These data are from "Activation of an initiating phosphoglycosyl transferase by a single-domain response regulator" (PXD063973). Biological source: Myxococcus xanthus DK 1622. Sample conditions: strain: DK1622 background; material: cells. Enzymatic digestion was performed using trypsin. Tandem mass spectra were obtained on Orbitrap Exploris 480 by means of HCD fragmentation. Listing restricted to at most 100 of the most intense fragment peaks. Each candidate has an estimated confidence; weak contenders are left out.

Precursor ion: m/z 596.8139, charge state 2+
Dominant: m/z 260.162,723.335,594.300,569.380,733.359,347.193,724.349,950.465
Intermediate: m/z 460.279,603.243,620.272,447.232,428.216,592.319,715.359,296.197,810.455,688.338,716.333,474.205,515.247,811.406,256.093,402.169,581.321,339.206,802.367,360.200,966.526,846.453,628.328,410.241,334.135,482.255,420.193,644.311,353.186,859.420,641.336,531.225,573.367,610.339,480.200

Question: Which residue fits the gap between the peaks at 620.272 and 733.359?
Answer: The separation is 113.087, consistent with leucine or isoleucine (L/I) at residue mass 113.084.

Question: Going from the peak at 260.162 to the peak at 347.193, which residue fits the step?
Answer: The residue mass of serine (S) is 87.032, which matches the gap of 87.031.

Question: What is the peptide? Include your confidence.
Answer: AFSNAELLSLQ 99%

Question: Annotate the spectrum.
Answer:
260.162  y(2)+ +LQ
347.193  y(3)+ +S
460.279  y(4)+ +L
573.367  y(5)+ +L
420.193  b(4)+
620.272  b(6)+ +AE
733.359  b(7)+ +L
846.453  b(8)+ +L
474.205  b(5)-NH3+
603.243  b(6)-NH3+
715.359  b(7)-H2O+
716.333  b(7)-NH3+
428.216  int(NAEL)